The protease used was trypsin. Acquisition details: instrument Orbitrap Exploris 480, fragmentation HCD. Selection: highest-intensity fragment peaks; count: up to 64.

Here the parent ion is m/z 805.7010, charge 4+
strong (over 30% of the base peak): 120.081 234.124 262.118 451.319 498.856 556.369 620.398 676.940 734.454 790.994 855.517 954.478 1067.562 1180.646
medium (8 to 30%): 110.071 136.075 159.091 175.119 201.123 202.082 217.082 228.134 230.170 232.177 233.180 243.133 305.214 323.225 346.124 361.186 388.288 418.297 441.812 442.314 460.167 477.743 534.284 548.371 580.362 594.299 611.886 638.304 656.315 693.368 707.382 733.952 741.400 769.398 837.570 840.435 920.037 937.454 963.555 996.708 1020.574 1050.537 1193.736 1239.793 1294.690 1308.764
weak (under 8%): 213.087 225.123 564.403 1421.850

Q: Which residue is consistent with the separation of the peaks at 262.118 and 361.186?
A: Observed difference: 99.068. Matching residue: valine (V). Residue mass: 99.068.

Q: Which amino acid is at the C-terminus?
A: It is lysine (K).

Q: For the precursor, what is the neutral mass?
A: The calculation (m/z − 1.00728) × 4 returns 3218.775 Da.

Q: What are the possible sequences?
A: NFVASHIANILNSEELDIQDLK(tmtpro)K(tmtpro) [99%]

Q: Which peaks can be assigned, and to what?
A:
b9+: 954.48
y5++: 620.40
b10+: 1067.56
y1+: 451.32
y7++: 734.45
y4++: 556.37
imm. F: 120.08
a2+: 234.12
y6++: 676.94
y8++: 790.99
y3++: 498.86
y9++: 855.52
b11+: 1180.65
b2+: 262.12
y12++: 1020.57
y2++: 442.31
b8+: 840.44
cleaved tag: 305.21
b7+: 769.40
b3+: 361.19
y11++: 963.56
int. NS: 202.08
b9++: 477.74
int. SE: 217.08
imm. H: 110.07
b6-H2O+: 638.30
int. NI: 228.13
int. SEE: 346.12
b6+: 656.32
y10++: 920.04
b12+: 1294.69
b10-NH3+: 1050.54
y5-NH3++: 611.89
y3+: 996.71
b10++: 534.28
int. NSEE: 460.17
a7+: 741.40
y5+: 1239.79
int. EL: 243.13
b9-NH3+: 937.45
int. EL-H2O: 225.12

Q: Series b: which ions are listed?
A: b2, b3, b6, b7, b8, b9, b10, b11 and b12.

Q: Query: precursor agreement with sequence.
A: The theoretical value, m/z 805.7022, yields a relative error of -1.5 ppm.